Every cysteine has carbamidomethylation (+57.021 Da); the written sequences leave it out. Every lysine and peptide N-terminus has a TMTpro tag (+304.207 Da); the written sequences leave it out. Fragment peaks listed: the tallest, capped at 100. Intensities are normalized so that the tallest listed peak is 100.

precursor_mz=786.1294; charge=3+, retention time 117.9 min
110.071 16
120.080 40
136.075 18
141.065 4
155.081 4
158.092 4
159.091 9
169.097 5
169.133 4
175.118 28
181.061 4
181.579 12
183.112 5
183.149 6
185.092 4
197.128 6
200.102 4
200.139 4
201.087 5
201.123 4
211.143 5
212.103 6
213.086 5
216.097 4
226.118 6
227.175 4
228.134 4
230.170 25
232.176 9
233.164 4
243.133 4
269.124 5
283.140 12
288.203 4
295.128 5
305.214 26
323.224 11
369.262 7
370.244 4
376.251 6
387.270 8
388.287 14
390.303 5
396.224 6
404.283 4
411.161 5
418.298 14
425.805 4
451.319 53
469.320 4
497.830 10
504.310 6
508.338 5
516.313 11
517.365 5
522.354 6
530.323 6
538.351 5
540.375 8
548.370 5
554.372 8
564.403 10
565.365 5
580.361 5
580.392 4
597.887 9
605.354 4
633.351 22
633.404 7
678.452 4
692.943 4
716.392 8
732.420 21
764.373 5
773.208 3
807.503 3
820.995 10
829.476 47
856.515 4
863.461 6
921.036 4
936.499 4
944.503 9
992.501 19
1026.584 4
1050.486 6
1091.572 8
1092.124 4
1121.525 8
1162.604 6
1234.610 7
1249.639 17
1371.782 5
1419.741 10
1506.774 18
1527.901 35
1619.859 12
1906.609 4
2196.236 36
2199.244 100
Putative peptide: KLSGLSAFDIAEELVR (confident, 99%)
Molecular formula: C94[13C]14H180N22[15N]4O31
Precursor error: +0.2 ppm
Matched intensity: 35%
Taxon: Mus musculus
Order not fixed by the main ion series: L14-V15
What each peak is:
120.080	imm(F)
158.092	y1-NH3
175.118	y1
305.214	intact tag
369.262	b1 2+
370.244	y3-NH3
387.270	y3
425.805	b2 2+
469.320	b3 2+
497.830	b4 2+
516.313	y4
554.372	b5 2+
597.887	b6 2+
633.404	b7 2+
716.392	y6
820.995	b10 2+
829.476	y7
856.515	b11 2+
921.036	b12 2+
944.503	y8
1091.572	y9
1162.604	y10
1249.639	y11
1419.741	y13
1506.774	y14
1527.901	b9
1619.859	y15

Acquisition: Source species: Mus musculus. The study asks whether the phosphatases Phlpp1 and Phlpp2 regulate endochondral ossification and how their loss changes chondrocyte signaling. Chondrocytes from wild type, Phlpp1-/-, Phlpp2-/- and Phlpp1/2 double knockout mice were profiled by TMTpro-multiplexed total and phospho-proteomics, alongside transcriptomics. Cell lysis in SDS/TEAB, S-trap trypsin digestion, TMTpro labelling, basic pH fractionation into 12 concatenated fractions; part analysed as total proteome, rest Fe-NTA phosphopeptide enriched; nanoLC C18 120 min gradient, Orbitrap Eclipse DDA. Proteolysis: trypsin.